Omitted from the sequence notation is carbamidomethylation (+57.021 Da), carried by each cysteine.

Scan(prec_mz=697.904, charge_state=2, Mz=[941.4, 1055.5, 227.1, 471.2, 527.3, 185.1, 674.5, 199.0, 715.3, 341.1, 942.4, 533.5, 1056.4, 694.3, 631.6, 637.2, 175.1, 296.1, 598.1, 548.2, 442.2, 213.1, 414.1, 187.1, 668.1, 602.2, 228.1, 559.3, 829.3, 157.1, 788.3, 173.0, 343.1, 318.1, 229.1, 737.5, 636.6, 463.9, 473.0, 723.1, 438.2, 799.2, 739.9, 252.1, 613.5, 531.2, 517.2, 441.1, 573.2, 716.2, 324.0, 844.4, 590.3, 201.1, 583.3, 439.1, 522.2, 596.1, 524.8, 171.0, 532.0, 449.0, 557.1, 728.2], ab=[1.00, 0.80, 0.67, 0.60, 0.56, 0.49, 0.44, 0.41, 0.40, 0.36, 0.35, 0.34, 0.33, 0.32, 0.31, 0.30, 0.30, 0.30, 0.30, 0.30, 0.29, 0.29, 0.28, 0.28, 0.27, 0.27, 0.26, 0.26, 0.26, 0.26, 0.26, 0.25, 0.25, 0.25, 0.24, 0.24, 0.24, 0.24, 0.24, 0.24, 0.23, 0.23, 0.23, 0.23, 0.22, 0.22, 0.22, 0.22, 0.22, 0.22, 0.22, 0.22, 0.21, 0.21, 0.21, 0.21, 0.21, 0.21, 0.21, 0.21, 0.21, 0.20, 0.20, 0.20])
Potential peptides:
- ILINPESTPALAR [0.99]
Taxon: Trichodesmium erythraeum
Observed mass: 1393.793 Da
Residues the ladder does not order: S7-T8, P9-A12
Annotation: y1-H2O+ 157.1, y1+ 175.1, a2+ 199.0, b2+ 227.1, y9++ 471.2, y5+ 527.3, y7+ 715.3, y7+ 13C 716.2, y8+ 844.4, y9+ 941.4, y9+ 13C 942.4, y10+ 1055.5, y10+ 13C 1056.4

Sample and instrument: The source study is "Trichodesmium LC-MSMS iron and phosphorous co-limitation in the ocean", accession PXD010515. The sample was sourced from Trichodesmium erythraeum IMS101. Sample details: strain: IMS101. The digest was prepared with trypsin. Measurements were performed with Orbitrap Fusion as the instrument. Fragments were measured at unit resolution, so match them within 0.5 m/z.